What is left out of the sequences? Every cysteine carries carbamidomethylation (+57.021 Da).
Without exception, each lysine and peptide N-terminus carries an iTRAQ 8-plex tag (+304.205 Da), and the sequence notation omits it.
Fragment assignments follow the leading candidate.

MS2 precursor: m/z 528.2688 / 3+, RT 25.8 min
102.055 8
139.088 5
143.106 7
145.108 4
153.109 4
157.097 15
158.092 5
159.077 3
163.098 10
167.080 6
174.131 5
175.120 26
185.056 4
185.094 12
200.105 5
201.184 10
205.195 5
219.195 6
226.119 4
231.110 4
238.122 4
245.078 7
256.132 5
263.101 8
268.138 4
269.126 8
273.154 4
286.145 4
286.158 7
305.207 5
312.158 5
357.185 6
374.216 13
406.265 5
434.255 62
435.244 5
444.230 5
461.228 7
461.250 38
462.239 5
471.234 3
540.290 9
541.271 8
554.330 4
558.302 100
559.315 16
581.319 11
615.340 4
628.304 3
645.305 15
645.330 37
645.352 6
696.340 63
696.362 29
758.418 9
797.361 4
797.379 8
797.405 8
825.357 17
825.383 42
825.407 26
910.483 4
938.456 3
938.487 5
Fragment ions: imm(E) at 102.055, int. SP-28 at 157.097, y1-17 at 158.092, int. SA at 159.077, int. SP-18 at 167.080, y1 at 175.120, int. SP at 185.094, int. AQ at 200.105, int. DE at 245.078, int. FD at 263.101, y2-17 at 286.145, y3-17 at 357.185, y3 at 374.216, a1 at 406.265, b1 at 434.255, y8^2+ at 444.230, y4 at 461.250, y5-18 at 540.290, y5-17 at 541.271, y5 at 558.302, b2 at 581.319, y6-17 at 628.304, y6 at 645.330, b3 at 696.340, y7 at 758.418, b4 at 825.383, a5 at 910.483, b5 at 938.487
Candidates, best first:
1) EFDELSPSAQR - 0.99
Elemental formula: C61[13C]7H107N18[15N]O24 | Precursor error: -6.0 ppm | Share of listed intensity explained: 66% | Bonds covered: 9 of 10 | Protein: Sarcoplasmic/endoplasmic reticulum calcium ATPase 2 (ATP2A2, Q00779) | Order not shown by the fragments: A9-Q10

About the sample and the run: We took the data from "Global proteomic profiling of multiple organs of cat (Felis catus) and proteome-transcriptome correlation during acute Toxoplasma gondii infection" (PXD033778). The analysed material came from Felis catus. Protease for the digest: trypsin. The data come from TripleTOF 5600.